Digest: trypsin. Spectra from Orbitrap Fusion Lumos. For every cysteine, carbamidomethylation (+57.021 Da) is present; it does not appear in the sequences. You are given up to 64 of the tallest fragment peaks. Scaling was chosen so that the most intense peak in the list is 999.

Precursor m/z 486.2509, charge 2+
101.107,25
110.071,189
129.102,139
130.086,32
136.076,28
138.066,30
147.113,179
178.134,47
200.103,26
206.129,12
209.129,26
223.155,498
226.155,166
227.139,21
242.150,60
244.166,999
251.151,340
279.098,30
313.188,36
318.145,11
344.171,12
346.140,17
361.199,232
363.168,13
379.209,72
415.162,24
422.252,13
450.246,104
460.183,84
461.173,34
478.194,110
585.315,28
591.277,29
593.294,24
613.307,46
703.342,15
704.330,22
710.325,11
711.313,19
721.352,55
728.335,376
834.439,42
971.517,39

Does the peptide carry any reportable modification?
No modification to report.

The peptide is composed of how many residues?
Residues: 8.

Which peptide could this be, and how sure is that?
{"HYAQLDPK": "high, 98%"}

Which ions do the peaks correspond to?
147.113 y(1)+ | 244.166 y(2)+ | 834.439 y(7)+ | 613.307 b(5)+ | 728.335 b(6)+ | 129.102 y(1)-H2O+ | 130.086 y(1)-NH3+ | 226.155 y(2)-H2O+ | 227.139 y(2)-NH3+ | 710.325 b(6)-H2O+ | 711.313 b(6)-NH3+ | 344.171 a(3)+ | 585.315 a(5)+ | 200.103 AQ internal | 242.150 QL internal | 313.188 AQL internal | 363.168 YAQ internal | 101.107 K immonium | 110.071 H immonium | 136.076 Y immonium

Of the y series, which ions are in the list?
y1, y2 and y7.